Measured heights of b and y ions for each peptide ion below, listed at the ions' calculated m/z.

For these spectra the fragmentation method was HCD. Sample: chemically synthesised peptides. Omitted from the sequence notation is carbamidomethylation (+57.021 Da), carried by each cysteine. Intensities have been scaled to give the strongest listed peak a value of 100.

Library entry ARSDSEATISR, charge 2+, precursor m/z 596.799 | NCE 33
175.12	52	y1
228.15	20	b2
262.15	8	y2
409.69	9	b8^2
430.20	68	b4
476.28	7	y4
547.32	52	y5
561.28	16	y10^2
646.28	33	b6
676.36	17	y6
717.32	23	b7
763.39	100	y7
818.36	48	b8
878.42	19	y8
931.45	31	b9
965.45	96	y9
1018.48	22	b10

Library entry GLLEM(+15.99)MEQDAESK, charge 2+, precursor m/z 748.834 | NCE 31
147.11	15	y1
171.11	52	b2
234.14	67	y2
284.20	41	b3
363.19	20	y3
413.24	14	b4
434.22	39	y4
469.20	3	y8^2
542.72	19	y9^2
549.25	41	y5
560.27	7	b5
607.24	6	y10^2
663.78	12	y11^2
677.31	45	y6
691.32	3	b6
806.35	71	y7
820.36	4	b7
937.39	100	y8
948.42	2	b8
1084.43	79	y9
1213.47	60	y10
1263.52	2	b11
1326.56	13	y11

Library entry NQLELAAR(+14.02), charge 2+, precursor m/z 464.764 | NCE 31
189.13	24	y1
243.11	46	b2
260.17	10	y2
331.21	26	y3
356.19	12	b3
444.29	44	y4
573.34	80	y5
686.42	100	y6

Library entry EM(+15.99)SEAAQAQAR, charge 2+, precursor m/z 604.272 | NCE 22
175.12	42	y1
246.16	38	y2
277.09	36	b2
374.21	61	y3
445.25	94	y4
493.16	25	b4
573.31	85	y5
644.35	100	y6
715.38	96	y7
763.29	16	b7
844.43	20	y8
931.46	68	y9
1033.43	21	b10

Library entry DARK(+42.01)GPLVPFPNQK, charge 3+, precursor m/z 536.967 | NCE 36
147.11	1	y1
275.17	8	y2
285.65	5	b5^2
334.18	31	b6^2
343.17	3	b3
365.70	11	y6^2
389.21	8	y3
390.72	8	b7^2
486.27	100	y4
513.28	3	b4
570.30	27	b5
633.34	15	y5
667.35	2	b6
730.39	52	y6
780.44	55	b7
829.46	4	y7
879.50	17	b8

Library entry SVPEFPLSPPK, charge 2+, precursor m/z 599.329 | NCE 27
187.11	4	b2
341.22	5	y3
428.25	1	y4
506.28	100	y9^2
638.39	8	y6
785.46	11	y7
914.50	3	y8
1011.55	14	y9

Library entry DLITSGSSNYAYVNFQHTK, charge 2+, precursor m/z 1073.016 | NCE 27
229.12	94	b2
248.16	17	y2
342.20	56	b3
385.22	39	y3
443.25	44	b4
513.28	28	y4
530.28	6	b5
587.30	6	b6
660.35	28	y5
674.34	11	b7
774.39	89	y6
779.87	6	y13^2
808.38	17	y14^2
851.89	39	y15^2
873.46	61	y7
875.41	11	b9
902.42	100	y16^2
958.96	39	y17^2
1015.50	11	y18^2
1036.52	89	y8
1038.47	28	b10
1107.56	83	y9
1109.51	17	b11
1270.62	39	y10
1272.57	11	b12
1371.64	11	b13
1384.66	33	y11
1471.70	39	y12
1558.73	33	y13
1615.75	50	y14
1702.78	44	y15
1803.83	50	y16

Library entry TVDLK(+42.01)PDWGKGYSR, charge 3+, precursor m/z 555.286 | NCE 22
201.12	13	b2
316.15	4	b3
427.22	2	y7^2
533.26	13	y9^2
599.34	1	b5
618.31	11	y10^2
674.85	9	y11^2
732.37	100	y12^2
781.90	1	y13^2
1065.51	3	y9

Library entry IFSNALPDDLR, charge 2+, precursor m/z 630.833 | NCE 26
175.12	2	y1
261.16	28	b2
288.20	18	y2
348.19	6	b3
403.23	4	y3
462.23	2	b4
500.76	2	y9^2
518.26	1	y4
533.27	17	b5
574.29	4	y10^2
615.31	100	y5
646.36	8	b6
728.39	34	y6
799.43	16	y7
913.47	14	y8
1000.51	65	y9
1147.57	6	y10

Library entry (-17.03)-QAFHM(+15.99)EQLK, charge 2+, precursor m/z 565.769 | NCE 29
147.11	77	y1
183.08	3	b2
260.20	40	y2
372.14	7	b6^2
388.26	14	y3
401.20	100	y6^2
436.17	13	b7^2
467.20	71	b4
474.73	36	y7^2
510.25	2	y8^2
517.30	29	y4
614.24	23	b5
664.33	63	y5
743.28	28	b6
801.39	22	y6
871.34	69	b7
984.42	39	b8

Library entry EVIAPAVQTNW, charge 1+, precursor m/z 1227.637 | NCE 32
205.10	23	y1
229.12	95	b2
319.14	37	y2
342.20	84	b3
413.24	42	b4
420.19	21	y3
510.29	19	b5
548.25	18	y4
581.33	41	b6
680.40	26	b7
815.40	100	y7
886.44	18	y8

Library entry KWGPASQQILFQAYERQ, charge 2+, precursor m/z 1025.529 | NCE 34
147.08	100	y1
303.18	19	y2
372.20	12	b3
555.31	14	b10^2
595.28	30	y4
666.32	35	y5
794.38	46	y6
839.93	14	y14^2
868.44	18	y15^2
941.45	53	y7
961.48	23	y16^2
1054.53	74	y8
1167.62	51	y9
1295.67	32	y10
1423.73	9	y11
1510.76	12	y12
1735.88	12	y15